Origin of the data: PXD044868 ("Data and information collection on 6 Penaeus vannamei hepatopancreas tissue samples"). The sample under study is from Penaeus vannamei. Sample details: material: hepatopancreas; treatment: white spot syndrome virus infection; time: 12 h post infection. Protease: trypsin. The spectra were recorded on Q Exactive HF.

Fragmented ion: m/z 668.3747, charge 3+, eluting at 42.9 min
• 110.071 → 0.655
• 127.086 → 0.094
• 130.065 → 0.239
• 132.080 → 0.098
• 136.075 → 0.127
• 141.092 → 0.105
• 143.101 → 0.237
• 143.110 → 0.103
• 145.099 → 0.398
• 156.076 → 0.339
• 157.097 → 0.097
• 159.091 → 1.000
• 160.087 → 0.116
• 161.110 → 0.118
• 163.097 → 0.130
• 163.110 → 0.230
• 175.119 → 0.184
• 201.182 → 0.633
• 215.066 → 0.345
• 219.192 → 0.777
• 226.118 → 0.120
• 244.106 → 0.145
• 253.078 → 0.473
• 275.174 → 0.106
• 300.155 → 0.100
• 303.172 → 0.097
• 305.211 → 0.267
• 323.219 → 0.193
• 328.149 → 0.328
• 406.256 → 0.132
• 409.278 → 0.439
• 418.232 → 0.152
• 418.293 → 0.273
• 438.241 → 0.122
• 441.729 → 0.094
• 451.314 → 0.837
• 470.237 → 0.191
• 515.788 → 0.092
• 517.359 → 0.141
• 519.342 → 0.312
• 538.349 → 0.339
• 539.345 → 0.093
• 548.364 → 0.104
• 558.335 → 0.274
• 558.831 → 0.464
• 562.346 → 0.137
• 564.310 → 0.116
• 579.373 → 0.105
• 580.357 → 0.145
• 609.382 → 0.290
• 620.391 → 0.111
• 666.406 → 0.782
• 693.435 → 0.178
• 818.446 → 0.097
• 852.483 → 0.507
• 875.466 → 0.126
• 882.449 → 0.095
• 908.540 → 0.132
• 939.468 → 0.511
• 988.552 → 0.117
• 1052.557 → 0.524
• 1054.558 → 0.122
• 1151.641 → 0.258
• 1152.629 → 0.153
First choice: (itraq8)-TITM(ox)DGLVWGASK(itraq8)
Match confidence: 0.99
Could also be: none in contention
Mods: an iTRAQ 8-plex tag on the N-terminus, oxidation on M4 and an iTRAQ 8-plex tag on K13
Chemical formula: C75[13C]14H147N21[15N]2O26S
Precursor mass error: +0.2 ppm
Matched intensity: 39%
Backbone bonds with an ion: 11 of 12
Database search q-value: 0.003
Protein's organism: Penaeus vannamei
Precursor neutral mass: 2002.102 Da
Assignments: immonium W 159.091, cleaved tag 305.211, b1 406.256, y5-NH3++ 418.232, y1 451.314, b2 519.342, y2 538.349, y3 609.382, b3 620.391, y4 666.406, b5-CH4SO 818.446, y5 852.483, b5 882.449, b6 939.468, b7-CH4SO 988.552, b7 1052.557, b8 1151.641